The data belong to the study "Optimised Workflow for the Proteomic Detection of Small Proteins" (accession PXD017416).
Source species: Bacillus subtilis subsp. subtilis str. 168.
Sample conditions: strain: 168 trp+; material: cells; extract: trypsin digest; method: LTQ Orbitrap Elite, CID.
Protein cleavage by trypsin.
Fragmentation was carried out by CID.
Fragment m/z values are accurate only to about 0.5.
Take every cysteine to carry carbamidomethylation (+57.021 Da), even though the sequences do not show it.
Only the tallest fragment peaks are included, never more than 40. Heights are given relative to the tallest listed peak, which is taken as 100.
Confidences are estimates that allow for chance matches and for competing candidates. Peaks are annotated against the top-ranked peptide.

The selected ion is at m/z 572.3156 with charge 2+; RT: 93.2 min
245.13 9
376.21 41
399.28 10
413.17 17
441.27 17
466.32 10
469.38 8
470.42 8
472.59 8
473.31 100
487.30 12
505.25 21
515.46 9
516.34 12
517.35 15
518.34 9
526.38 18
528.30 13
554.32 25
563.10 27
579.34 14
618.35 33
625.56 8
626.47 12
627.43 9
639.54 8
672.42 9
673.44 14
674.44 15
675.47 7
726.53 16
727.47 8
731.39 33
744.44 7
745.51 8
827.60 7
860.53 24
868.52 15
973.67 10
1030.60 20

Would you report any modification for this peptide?
None to report.

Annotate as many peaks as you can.
m/z 505.25: y4
m/z 618.35: y5 +L
m/z 731.39: y6 +L
m/z 860.53: y7 +E
m/z 973.67: y8 +L
m/z 1030.60: y9 +G
m/z 413.17: b4
m/z 526.38: b5 +L
m/z 639.54: b6 +L
m/z 868.52: b8 +ND
m/z 487.30: y4-18 or y8^2+

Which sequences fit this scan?
IGLELLNDEK (prob. 99%)

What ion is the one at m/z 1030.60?
Identity of m/z 1030.60: y9 - the last 9 residues (GLELLNDEK), charge 1+.

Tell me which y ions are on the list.
y4, y5, y6, y7, y8 and y9.

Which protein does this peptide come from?
Isochorismate synthase MenF (menF, P23973), residues 306 to 315.